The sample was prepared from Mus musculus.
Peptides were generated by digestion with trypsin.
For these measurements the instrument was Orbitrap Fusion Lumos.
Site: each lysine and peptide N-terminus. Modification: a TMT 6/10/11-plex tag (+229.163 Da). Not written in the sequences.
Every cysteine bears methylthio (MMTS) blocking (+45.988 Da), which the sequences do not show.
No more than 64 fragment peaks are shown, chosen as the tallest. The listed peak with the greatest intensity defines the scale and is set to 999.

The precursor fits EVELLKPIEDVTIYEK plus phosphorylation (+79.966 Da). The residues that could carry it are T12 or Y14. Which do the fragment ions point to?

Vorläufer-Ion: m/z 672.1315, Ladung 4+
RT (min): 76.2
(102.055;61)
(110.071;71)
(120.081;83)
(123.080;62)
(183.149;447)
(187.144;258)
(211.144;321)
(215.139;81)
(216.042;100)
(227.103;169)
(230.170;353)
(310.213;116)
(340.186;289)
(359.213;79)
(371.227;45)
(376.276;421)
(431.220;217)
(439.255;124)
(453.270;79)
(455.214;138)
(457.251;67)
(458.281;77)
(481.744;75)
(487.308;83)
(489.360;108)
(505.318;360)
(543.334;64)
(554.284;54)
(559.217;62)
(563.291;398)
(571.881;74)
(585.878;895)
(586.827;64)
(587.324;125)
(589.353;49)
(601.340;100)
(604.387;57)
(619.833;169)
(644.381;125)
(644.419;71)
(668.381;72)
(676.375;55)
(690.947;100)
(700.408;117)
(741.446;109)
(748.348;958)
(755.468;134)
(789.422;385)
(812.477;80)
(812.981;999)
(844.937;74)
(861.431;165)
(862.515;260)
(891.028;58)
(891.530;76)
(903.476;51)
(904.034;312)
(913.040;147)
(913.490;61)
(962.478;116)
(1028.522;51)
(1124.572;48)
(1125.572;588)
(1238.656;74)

The modified residue is Y14: EVELLKPIEDVTIY(ph)EK. Y14 accounts for y4++ at 431.220, y3+ at 748.348 and y4+ at 861.431, which T12 cannot do.

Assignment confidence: 99%
Assignments: imm(E) = 102.055; internal PI-CO = 183.149; internal TI-CO = 187.144; internal PI = 211.144; internal TI = 215.139; imm(Y(ph)) = 216.042; cleaved tag = 230.170; internal PIE = 340.186; b1+ = 359.213; y1+ = 376.276; y4++ = 431.220; internal PIED = 455.214; b2+ = 458.281; y5++ = 481.744; y2-H2O+ = 487.308; y2+ = 505.318; internal PIEDV = 554.284; b6++ = 585.878; b3+ = 587.324; b8++ = 690.947; b4+ = 700.408; y3+ = 748.348; b9++ = 755.468; b10++ = 812.981; y4+ = 861.431; b11++ = 862.515; b12-H2O++ = 904.034; b12++ = 913.040; y5+ = 962.478